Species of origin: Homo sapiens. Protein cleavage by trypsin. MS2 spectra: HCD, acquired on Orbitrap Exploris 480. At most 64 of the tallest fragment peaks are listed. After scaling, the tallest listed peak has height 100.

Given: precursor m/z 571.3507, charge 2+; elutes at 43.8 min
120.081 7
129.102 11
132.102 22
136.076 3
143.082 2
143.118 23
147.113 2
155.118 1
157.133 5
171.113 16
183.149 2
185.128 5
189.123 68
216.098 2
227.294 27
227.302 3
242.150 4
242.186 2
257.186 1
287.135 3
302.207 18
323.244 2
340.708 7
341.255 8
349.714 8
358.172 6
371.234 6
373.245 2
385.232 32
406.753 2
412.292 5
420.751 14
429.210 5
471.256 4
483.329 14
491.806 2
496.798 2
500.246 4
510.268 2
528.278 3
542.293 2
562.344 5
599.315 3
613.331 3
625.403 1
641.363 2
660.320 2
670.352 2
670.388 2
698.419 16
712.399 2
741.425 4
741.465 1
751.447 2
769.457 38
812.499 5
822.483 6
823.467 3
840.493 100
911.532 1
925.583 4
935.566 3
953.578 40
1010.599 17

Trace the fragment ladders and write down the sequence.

Converting the precursor at m/z 571.3507 (2+) to neutral mass gives 1140.687 Da.

y series | from C-terminus | start H2O + H+ (19.018):
y1 132.102: +113.084 = L/I
y2 189.123: +57.021 = G
y3 302.207: +113.084 = L/I
y4 373.245: +71.038 = A
Difference between MH+ and the last y ion: 768.45 = a stretch that the mass alone does not identify

b ladder (N-terminus first), start = proton (1.007):
b2 242.186: +241.179 = possibly K + L/I (order not shown)
b3 341.255: +99.069 = V
b4 412.292: +71.037 = A
b5 483.329: +71.037 = A
b7 698.419: +215.090 = possibly N + T, or Q + S (order not shown)
b8 769.457: +71.038 = A
b9 840.493: +71.036 = A
b10 953.578: +113.085 = L/I
b11 1010.599: +57.021 = G
Gap from the last b ion to MH+ - H2O: 113.08 = L/I

Sequence with mass gaps: <241.179>VAA<215.090>AALGL. I and L are not distinguished.

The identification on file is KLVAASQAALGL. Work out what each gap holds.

241.179: KL, 241.179 by calculation
215.090: SQ, 215.091 by calculation
Peptide mass: 1140.687 Da (calculated).

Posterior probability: 99%
Identified fragments: {"b9+": 840.493, "y2+": 189.123, "b10+": 953.578, "b8+": 769.457, "b8++": 385.232, "y1+": 132.102, "y3+": 302.207, "b11+": 1010.599, "b7+": 698.419, "y2-H2O+": 171.113, "b9++": 420.751, "b5+": 483.329, "b7++": 349.714, "b3+": 341.255, "b7-H2O++": 340.708, "b9-H2O+": 822.483, "int. AASQ": 358.172, "b4+": 412.292, "int. AL-CO": 157.133, "a9+": 812.499, "int. AL": 185.128, "precursor-H2O++": 562.344, "a10+": 925.583, "int. VAA": 242.150, "int. ASQ": 287.135, "b10-H2O+": 935.566, "b9-NH3+": 823.467, "y8-H2O+": 712.399, "int. SQ": 216.098, "y4+": 373.245, "y7-H2O+": 641.363, "b2+": 242.186, "int. AA": 143.082, "b11-H2O++": 496.798, "b8-H2O+": 751.447, "b3-H2O+": 323.244, "a8+": 741.465}